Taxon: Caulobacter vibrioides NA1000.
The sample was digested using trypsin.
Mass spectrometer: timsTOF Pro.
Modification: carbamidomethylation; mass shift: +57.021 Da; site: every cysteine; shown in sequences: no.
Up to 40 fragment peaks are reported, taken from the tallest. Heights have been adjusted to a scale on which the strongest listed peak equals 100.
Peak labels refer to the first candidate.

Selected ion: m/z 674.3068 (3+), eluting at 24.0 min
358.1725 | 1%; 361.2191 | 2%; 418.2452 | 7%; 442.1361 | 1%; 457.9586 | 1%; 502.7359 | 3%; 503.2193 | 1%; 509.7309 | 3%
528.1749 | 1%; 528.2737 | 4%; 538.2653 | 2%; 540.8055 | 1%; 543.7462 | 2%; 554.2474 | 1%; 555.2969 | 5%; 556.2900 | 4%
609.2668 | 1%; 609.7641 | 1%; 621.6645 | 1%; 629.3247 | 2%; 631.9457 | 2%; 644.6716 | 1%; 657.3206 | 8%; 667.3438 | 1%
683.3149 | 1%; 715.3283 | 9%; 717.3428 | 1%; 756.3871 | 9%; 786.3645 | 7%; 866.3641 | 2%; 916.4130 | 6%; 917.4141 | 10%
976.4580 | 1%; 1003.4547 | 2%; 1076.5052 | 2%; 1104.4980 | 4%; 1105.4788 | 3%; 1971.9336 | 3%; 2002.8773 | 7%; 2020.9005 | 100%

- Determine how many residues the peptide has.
  Peptide length = 17 residues.

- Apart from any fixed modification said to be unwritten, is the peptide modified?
  Modifications to report: none.

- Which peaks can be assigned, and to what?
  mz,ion
361.2191,y3
418.2452,y4
555.2969,y5
715.3283,y6
358.1725,y6++
786.3645,y7
917.4141,y8
509.7309,y9++
1105.4788,y10
528.2737,b4
657.3206,b5
756.3871,b6
916.4130,b7
1003.4547,b8
1104.4980,b9
538.2653,y5-NH3
543.7462,b9-H2O++
609.2668,b10-H2O++
609.7641,b10-NH3++
629.3247,a5
1076.5052,a9
2020.9005,precursor

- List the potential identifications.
  ERLEEVCSTMACHGSVR
How sure: very strong

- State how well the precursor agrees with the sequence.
  Taking 674.3048 as the calculated m/z, the error equals +3.0 ppm.

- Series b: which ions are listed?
  b4, b5, b6, b7, b8 and b9.

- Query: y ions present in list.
  y3, y4, y5, y6, y7, y8, y9 and y10.